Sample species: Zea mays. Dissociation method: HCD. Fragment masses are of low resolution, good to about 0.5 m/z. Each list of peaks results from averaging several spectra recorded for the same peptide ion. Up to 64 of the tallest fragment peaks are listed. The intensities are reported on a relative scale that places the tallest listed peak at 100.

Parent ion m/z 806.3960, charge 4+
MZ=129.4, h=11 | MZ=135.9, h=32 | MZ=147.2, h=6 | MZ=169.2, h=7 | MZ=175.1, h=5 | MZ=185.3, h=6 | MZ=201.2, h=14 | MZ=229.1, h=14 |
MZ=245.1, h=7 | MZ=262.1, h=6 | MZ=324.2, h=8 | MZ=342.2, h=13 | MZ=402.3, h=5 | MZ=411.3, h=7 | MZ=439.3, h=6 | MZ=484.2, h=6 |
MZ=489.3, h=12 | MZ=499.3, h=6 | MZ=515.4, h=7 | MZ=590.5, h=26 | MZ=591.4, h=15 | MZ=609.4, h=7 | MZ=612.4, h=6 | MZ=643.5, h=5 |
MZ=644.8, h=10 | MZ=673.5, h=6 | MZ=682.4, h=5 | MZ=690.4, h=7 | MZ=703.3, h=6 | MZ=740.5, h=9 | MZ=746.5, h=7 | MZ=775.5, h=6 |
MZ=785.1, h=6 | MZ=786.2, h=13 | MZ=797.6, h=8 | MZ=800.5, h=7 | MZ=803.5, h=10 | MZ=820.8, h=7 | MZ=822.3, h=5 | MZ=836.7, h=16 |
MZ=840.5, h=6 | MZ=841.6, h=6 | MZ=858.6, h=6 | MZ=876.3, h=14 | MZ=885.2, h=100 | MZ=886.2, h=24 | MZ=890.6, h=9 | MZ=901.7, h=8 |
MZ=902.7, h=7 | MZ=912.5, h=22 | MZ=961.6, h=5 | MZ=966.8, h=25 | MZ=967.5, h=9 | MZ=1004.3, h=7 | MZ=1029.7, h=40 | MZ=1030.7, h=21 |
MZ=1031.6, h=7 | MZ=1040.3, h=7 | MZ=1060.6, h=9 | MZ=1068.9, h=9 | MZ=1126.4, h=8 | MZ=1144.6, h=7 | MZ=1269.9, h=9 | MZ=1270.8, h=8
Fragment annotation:
ion	m/z
y1	147.2
y5	591.4
y6	690.4
y7	803.5
y7^2+	402.3
y9	1029.7
y9^2+	515.4
y14^2+	786.2
y15^2+	836.7
y16^2+	885.2
y16^3+	590.5
y17^2+	966.8
y17^3+	644.8
y18^2+	1040.3
y19^2+	1068.9
y23^2+	1269.9
b2	229.1
b3	342.2
b4	489.3
b7	800.5
b11	1144.6
y6-17	673.5
y16-18^2+	876.3
b3-18	324.2
a2	201.2
b17^2+ or y25^3+	912.5
Y immonium	135.9
y9 isotope	1030.7
Suggested sequence: DLIM(ox)PVDGDDGFYPTGNELKPEIVSSNRK
Estimated confidence: 0.99
Backbone bonds with an ion: 16 of 28
Residues whose order the peaks leave open: D1-L2, P5-V6, G8-D10, G16-K20, P21-E22, S25-R28